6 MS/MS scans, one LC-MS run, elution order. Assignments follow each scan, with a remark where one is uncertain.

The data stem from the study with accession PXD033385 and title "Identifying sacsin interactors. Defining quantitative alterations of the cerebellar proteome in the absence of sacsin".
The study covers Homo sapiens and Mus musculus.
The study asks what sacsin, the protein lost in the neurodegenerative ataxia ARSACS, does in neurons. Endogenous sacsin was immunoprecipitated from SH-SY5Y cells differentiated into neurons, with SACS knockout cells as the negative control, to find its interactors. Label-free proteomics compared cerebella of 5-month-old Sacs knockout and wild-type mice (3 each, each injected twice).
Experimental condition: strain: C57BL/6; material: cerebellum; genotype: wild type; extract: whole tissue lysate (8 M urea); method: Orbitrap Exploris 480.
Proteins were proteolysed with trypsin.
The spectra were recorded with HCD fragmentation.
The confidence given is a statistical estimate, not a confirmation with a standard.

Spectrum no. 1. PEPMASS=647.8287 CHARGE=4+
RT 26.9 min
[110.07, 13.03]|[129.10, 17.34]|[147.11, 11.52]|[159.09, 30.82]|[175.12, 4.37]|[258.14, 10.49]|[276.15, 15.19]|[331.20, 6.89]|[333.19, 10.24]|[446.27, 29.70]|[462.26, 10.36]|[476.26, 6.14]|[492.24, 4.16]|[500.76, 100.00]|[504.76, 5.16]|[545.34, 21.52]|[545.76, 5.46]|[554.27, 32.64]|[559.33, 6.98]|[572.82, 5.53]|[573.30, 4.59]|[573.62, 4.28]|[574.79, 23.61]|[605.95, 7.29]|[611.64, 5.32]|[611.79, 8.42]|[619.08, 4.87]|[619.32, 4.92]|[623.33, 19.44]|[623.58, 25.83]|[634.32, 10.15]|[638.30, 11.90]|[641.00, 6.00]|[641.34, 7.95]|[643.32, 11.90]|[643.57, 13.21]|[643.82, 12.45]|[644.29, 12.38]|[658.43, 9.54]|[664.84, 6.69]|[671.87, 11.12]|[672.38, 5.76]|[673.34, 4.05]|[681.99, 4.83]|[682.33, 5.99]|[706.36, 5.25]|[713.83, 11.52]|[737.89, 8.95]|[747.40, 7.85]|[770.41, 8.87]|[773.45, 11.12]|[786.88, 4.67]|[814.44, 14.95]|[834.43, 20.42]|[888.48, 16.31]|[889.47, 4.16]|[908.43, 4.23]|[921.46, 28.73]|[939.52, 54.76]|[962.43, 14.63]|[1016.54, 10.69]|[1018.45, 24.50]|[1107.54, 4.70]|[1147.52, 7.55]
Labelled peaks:
446.27 → y4+
623.58 → precursor-H3PO4++++ isotope
574.79 → b12-H3PO4++
545.34 → y5+
623.33 → precursor-H3PO4++++
888.48 → y8+
814.44 → b8+
643.57 → precursor-NH3++++
110.07 → imm. H
643.82 → precursor-NH3++++ isotope
644.29 → b18+++
643.32 → precursor-H2O++++
713.83 → b14-H2O++
671.87 → y12++
773.45 → y7+
1016.54 → y9+
333.19 → y3+
658.43 → y6+
737.89 → b15-H3PO4++
770.41 → y15-H3PO4++
605.95 → b17+++
559.33 → b5+
476.26 → b9++
572.82 → y10++
504.76 → b10++
681.99 → b19+++
786.88 → b15++
175.12 → y1+
908.43 → b17++
Possible sequences:
* IRTSTPTGHGAS[Phospho]PTKQDDLVISAR [98%]
Modifications: phosphorylation on S12 | Calculated monoisotopic mass: 2587.2755 Da

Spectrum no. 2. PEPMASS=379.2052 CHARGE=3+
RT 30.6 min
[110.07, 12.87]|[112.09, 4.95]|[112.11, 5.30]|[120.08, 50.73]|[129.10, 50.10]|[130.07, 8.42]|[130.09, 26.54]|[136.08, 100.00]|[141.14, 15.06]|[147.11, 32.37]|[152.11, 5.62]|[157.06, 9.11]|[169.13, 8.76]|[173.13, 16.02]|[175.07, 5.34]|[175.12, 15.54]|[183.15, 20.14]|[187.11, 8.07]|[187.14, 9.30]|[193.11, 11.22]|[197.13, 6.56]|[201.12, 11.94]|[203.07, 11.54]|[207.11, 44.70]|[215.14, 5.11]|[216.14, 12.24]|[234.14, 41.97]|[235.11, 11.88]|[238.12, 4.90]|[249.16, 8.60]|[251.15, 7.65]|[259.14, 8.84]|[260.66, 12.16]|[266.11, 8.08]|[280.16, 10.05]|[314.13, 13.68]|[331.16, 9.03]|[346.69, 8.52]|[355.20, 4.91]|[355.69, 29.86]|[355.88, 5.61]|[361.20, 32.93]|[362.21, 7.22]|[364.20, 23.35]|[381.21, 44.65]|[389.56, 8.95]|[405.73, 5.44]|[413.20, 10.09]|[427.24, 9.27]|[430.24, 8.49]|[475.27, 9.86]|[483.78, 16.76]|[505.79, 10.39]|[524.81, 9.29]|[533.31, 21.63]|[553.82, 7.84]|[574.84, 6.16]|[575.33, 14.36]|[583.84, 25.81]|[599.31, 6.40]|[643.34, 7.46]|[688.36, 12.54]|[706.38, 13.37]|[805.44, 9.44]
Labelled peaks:
120.08 → imm. F
129.10 → y1-H2O+
381.21 → y3+
234.14 → y2+
147.11 → y1+
130.09 → y1-NH3+
314.13 → b3-NH3+
706.38 → y6+
688.36 → y6-H2O+
216.14 → b2+
413.20 → b4-NH3+
280.16 → y5-H2O++
805.44 → y7+
331.16 → b3+
Possible sequences:
* KSDVET[Dehydrated]IFSK [65%]
* KSDVE[Dehydrated]TIFSK [25%]
Same sequence; the site is what is uncertain.

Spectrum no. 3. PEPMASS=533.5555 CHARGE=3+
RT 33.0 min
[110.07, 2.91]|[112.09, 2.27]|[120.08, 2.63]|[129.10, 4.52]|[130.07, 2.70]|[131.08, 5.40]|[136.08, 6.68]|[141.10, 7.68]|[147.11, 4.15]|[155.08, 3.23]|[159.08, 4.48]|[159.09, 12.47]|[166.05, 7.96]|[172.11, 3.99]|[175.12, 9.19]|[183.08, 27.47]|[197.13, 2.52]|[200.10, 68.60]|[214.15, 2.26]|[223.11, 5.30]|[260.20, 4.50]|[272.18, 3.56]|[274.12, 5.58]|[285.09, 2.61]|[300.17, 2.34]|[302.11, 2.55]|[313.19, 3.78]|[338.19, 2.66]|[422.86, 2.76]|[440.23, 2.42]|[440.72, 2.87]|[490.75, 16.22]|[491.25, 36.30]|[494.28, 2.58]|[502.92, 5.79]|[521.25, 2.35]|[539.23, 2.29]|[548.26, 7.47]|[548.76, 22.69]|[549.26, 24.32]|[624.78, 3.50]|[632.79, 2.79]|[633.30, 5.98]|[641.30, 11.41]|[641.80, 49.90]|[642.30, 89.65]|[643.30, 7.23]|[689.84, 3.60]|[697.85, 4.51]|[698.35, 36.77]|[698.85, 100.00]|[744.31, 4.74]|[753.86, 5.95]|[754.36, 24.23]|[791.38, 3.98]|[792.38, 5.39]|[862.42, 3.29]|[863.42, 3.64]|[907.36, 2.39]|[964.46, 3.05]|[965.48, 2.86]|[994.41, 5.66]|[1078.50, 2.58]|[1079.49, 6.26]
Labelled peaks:
641.30 → y5+
175.12 → y1+
136.08 → imm. Y
994.41 → y8+
131.08 → a2+
744.31 → y6+
159.08 → b2+
110.07 → imm. H
112.09 → imm. R-NH3
Possible sequences:
* ASADLM[Oxidation]SYCEEHAR [65%]

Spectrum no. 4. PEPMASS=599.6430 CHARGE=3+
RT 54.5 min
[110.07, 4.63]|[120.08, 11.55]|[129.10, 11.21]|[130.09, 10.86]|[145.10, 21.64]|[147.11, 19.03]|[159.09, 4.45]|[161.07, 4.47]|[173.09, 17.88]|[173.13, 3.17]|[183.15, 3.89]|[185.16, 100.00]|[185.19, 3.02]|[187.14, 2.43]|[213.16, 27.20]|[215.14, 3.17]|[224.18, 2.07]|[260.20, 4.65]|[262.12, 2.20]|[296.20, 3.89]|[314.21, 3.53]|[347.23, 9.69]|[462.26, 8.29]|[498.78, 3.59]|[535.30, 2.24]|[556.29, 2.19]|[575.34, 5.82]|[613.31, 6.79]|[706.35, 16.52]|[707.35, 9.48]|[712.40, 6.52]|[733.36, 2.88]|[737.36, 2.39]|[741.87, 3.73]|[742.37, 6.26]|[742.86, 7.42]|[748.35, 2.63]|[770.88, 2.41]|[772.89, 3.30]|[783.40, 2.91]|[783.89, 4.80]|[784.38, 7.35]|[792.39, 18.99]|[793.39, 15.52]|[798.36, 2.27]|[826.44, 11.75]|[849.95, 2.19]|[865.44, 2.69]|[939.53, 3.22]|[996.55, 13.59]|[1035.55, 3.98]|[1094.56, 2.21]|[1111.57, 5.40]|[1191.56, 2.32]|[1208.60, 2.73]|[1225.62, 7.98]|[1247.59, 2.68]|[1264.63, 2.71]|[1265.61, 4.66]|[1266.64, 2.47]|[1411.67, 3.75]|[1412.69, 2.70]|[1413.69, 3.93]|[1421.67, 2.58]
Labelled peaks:
185.16 → a2+
213.16 → b2+
145.10 → int TA-CO
147.11 → y1+
173.09 → int TA
826.44 → y7+
120.08 → imm. F
129.10 → y1-H2O+
130.09 → y1-NH3+
347.23 → y3+
462.26 → y4+
784.38 → y14-NH3++
712.40 → y6+
742.37 → y13++
575.34 → y5+
783.89 → y14-H2O++
1265.61 → y11+
260.20 → y2+
110.07 → imm. H
1413.69 → y12+ isotope
296.20 → b3-H2O+
314.21 → b3+
939.53 → y8+
215.14 → int IT
733.36 → y13-H2O++
1412.69 → y12+
1247.59 → y11-H2O+
187.14 → int IT-CO
262.12 → int FN
Possible sequences:
* VITAFND[Dehydrated]DLNHLDSLK [45%]
* VITAFNDD[Dehydrated]LNHLDSLK [45%]
Same sequence; the site is what is uncertain.

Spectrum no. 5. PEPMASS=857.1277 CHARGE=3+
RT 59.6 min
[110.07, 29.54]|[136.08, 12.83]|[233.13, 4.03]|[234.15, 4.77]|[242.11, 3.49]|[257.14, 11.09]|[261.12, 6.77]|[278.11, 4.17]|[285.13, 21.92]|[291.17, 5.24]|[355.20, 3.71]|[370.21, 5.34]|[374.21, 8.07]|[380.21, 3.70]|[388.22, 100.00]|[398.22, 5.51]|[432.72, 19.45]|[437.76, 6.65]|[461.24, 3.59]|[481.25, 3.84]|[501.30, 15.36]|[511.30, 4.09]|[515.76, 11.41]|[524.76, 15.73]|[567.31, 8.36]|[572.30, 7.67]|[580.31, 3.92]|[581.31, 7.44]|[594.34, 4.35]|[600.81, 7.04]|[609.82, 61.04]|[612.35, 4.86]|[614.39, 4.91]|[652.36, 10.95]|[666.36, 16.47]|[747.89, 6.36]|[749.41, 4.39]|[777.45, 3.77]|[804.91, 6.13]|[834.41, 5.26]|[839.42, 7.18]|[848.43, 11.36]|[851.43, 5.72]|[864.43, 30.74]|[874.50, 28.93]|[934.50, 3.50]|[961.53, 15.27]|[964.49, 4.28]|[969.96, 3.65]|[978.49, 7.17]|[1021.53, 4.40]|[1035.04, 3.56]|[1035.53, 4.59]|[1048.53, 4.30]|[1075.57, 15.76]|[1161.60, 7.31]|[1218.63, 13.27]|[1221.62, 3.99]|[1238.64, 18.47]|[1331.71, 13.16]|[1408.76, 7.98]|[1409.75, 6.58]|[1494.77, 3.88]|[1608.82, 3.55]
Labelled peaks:
388.22 → y4+
609.82 → b11++
864.43 → b7+
110.07 → imm. H
874.50 → y8+
285.13 → b2+
432.72 → b7++
1238.64 → y11+
666.36 → b12++
1075.57 → y10+
524.76 → b9++
501.30 → y5+
961.53 → y9+
1218.63 → b11+
1331.71 → b12+
136.08 → imm. Y
515.76 → b9-H2O++
848.43 → b15++
257.14 → a2+
374.21 → int PYI
1408.76 → y13+
572.30 → b10-H2O++
581.31 → b10++
1161.60 → b10+
839.42 → b15-H2O++
978.49 → b17++
600.81 → b11-H2O++
261.12 → int PY
437.76 → y8++
747.89 → b13++
804.91 → b14++
398.22 → b3+
370.21 → y4-H2O+
291.17 → y3+
614.39 → y6+
612.35 → b5+
234.15 → y2+
749.41 → b6+
594.34 → b5-H2O+
1048.53 → b9+
278.11 → int YN
511.30 → b4+
233.13 → int PY-CO
1221.62 → y11-NH3+
1494.77 → b13+
777.45 → y7+
355.20 → int PSLG
380.21 → b3-H2O+
461.24 → int SPYI
1608.82 → b14+
242.11 → int PGS
Possible sequences:
* HFILTHDPSLGIYNSPYIIPGSK [90%]
Modifications: none | Calculated monoisotopic mass: 2568.3377 Da

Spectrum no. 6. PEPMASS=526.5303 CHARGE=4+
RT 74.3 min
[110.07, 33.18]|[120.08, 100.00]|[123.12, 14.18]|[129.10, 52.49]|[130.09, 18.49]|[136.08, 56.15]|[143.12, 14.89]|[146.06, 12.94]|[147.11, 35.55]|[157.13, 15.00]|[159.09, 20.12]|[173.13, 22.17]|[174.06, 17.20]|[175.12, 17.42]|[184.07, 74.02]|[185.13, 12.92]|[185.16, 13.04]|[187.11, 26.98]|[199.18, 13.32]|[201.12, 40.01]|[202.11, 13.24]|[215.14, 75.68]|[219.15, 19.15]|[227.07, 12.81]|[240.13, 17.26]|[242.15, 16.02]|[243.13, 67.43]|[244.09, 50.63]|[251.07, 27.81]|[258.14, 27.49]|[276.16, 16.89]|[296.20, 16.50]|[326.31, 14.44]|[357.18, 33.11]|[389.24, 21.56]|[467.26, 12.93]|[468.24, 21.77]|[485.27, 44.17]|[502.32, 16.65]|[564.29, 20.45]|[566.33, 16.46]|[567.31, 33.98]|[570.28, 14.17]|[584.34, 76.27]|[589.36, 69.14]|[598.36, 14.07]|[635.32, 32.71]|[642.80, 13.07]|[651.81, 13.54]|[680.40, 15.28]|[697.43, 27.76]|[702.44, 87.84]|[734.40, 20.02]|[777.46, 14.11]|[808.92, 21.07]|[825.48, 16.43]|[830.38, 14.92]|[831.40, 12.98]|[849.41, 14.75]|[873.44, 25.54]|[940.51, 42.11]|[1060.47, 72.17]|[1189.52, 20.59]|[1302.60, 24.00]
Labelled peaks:
702.44 → y6+
215.14 → a2+
589.36 → y5+
243.13 → b2+
129.10 → y1-H2O+
147.11 → y1+
258.14 → y2-H2O+
1302.60 → b11+
389.24 → y3+
130.09 → y1-NH3+
276.16 → y2+
502.32 → y4+
651.81 → b11++
642.80 → b11-H2O++
Possible sequences:
* IETELRDICNDVLSLLEK [90%]
Modifications: none | Calculated monoisotopic mass: 2102.0929 Da